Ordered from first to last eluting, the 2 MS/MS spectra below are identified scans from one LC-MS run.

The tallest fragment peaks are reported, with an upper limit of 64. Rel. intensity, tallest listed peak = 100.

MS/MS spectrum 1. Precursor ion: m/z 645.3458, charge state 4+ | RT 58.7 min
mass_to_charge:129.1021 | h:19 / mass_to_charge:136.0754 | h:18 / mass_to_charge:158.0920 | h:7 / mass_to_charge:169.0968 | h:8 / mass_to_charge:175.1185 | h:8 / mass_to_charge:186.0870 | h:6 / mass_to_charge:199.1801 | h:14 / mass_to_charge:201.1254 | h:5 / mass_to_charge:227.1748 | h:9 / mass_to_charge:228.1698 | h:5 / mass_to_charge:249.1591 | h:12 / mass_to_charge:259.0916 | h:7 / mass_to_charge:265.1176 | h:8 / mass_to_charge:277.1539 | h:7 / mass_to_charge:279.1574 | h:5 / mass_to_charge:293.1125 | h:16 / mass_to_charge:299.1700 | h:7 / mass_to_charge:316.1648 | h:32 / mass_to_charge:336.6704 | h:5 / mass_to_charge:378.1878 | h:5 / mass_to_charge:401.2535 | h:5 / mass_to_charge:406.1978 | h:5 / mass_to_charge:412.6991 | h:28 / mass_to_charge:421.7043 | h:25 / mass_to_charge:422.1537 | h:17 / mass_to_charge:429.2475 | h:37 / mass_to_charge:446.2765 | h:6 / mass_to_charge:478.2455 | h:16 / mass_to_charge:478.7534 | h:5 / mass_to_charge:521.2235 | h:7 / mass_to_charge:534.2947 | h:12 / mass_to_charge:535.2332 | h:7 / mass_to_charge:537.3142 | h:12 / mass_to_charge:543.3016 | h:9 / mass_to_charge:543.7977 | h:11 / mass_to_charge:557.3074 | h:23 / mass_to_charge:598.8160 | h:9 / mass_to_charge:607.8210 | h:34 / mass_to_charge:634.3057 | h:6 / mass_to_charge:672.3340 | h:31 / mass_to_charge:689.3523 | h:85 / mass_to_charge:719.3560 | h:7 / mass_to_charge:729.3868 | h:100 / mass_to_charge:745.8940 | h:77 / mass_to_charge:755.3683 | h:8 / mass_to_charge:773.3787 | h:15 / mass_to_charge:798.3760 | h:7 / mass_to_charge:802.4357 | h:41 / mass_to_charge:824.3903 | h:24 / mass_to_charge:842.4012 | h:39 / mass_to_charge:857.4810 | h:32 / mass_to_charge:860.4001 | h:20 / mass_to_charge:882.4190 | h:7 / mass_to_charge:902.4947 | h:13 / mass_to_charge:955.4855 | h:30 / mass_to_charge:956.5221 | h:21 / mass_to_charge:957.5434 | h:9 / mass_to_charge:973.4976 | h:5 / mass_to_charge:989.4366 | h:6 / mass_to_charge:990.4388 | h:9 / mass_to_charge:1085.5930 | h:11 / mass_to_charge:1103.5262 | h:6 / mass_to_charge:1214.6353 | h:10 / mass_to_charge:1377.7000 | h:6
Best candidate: (+42.01)-AGFIQDTSLILYEEVKPNLTER (high, 90%)
Molecular formula: C116H184N28O38
Organism: Homo sapiens
Annotation: 136.08 -> immonium Y, 158.09 -> y1-NH3, 175.12 -> y1, 199.18 -> LI-CO internal, 227.17 -> LI internal, 228.17 -> VK internal, 249.16 -> LY-CO internal, 259.09 -> EE internal, 265.12 -> YE-CO internal, 277.15 -> LY internal, 293.11 -> YE internal, 406.20 -> LYE internal, 422.15 -> YEE internal, 429.25 -> y7²⁺, 521.22 -> YEEV internal, 534.29 -> y9-H2O²⁺, 543.30 -> y9²⁺, 598.82 -> y10-H2O²⁺, 607.82 -> y10²⁺, 689.35 -> y11²⁺, 729.39 -> y6, 745.89 -> y12²⁺, 802.44 -> y13²⁺, 857.48 -> y7, 902.49 -> y15²⁺, 1085.59 -> y9, 1214.64 -> y10, 1377.70 -> y11

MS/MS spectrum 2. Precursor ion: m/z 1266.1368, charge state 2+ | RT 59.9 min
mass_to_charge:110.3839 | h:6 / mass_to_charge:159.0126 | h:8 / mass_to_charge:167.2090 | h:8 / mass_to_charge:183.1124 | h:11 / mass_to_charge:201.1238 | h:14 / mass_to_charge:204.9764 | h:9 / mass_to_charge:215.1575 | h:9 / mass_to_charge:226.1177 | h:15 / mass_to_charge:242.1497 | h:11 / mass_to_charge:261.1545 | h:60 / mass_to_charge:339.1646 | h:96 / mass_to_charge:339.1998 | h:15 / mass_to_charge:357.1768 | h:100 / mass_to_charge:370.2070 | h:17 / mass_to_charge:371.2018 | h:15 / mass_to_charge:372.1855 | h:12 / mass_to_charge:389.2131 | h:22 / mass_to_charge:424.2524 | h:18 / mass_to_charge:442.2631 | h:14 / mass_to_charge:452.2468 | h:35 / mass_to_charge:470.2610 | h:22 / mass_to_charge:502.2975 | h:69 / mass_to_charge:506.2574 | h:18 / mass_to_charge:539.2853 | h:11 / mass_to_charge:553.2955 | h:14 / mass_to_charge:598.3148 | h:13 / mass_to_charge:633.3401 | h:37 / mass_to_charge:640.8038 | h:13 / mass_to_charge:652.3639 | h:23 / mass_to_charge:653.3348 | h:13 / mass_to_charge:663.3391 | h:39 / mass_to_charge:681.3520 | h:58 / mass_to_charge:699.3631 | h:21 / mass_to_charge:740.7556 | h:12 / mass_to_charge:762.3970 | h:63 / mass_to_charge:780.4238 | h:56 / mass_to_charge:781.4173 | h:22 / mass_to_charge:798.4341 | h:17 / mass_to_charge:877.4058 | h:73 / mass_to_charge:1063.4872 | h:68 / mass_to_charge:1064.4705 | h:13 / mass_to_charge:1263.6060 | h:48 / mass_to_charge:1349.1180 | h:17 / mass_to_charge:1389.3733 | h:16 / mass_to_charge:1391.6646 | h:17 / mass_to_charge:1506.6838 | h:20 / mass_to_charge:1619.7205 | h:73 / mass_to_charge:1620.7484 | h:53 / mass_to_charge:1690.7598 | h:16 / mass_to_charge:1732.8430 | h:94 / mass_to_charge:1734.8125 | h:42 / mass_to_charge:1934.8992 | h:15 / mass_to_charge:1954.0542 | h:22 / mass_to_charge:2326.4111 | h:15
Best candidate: EVQLQTVINNQSLWDEMLQNK picked at isotope +1 (high, 90%)
Molecular formula: C109H176N30O37S
Organism: Homo sapiens
Annotation: 201.12 -> a2, 242.15 -> QL internal, 261.15 -> y2, 339.16 -> b3-H2O, 357.18 -> b3, 370.21 -> QLQ internal, 371.20 -> y3-H2O, 372.19 -> y3-NH3, 389.21 -> y3, 442.26 -> a4, 452.25 -> b4-H2O, 470.26 -> b4, 502.30 -> y4, 598.31 -> b5, 633.34 -> y5, 681.35 -> b6-H2O, 699.36 -> b6, 780.42 -> b7-H2O, 781.42 -> b7-NH3, 798.43 -> b7, 877.41 -> y7, 1063.49 -> y8, 1263.61 -> y10, 1391.66 -> y11, 1619.72 -> y13, 1732.84 -> y14

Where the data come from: Taxonomy: Homo sapiens. Protein cleavage by trypsin. Which fragmentation method? HCD.